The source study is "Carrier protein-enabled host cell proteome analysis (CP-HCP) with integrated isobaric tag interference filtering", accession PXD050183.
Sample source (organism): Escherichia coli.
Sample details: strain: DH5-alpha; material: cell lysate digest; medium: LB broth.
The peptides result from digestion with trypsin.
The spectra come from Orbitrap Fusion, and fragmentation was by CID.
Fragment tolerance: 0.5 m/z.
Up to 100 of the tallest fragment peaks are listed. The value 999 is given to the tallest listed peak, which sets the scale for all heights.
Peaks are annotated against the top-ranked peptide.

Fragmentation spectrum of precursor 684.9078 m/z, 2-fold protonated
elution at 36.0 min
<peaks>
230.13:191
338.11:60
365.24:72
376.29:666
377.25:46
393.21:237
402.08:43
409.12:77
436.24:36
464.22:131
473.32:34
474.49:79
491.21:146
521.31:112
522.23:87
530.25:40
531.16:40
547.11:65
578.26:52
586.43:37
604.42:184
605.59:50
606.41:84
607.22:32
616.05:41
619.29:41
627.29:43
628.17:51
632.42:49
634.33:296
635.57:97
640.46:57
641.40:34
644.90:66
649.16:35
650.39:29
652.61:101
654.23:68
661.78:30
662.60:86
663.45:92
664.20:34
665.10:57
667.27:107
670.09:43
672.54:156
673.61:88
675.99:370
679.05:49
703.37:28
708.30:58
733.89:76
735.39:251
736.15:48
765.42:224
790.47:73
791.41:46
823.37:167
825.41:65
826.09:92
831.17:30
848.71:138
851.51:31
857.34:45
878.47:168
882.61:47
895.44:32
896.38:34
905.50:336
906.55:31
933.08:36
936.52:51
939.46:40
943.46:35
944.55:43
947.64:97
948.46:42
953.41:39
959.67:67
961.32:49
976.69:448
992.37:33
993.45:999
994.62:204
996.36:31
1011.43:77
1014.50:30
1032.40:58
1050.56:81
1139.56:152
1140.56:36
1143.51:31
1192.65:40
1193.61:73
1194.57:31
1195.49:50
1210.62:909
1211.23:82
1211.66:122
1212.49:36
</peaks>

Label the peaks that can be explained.
| m/z | ion |
|---|---|
| 376.29 | y1 +K[TMT6plex] |
| 491.21 | y2 +D |
| 604.42 | y3 +I |
| 735.39 | y4 +M |
| 905.50 | y6 +GL |
| 976.69 | y7 +A |
| 393.21 | b1 +[TMT6plex]-Y |
| 464.22 | b2 +A |
| 521.31 | b3 +G |
| 634.33 | b4 +L |
| 765.42 | b5 +M |
| 878.47 | b6 +I |
| 993.45 | b7 +D |
| 473.32 | y2-H2O |
| 586.43 | y3-H2O |
| 365.24 | a1 |
| 436.24 | a2 |
| 675.99 | p-H2O++ |
| 377.25 | y1 13C |
| 605.59 | y3 13C |
| 906.55 | y6 13C |
| 994.62 | b7 13C |

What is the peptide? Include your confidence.
[TMT6plex]-YAGLMIDK[TMT6plex] (prob. 0.99)

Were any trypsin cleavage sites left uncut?
No site was missed.

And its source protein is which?
Phosphoribosylamine--glycine ligase (purD, Q8X612), residues 271 to 278.

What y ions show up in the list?
y1, y2, y3, y4, y6 and y7.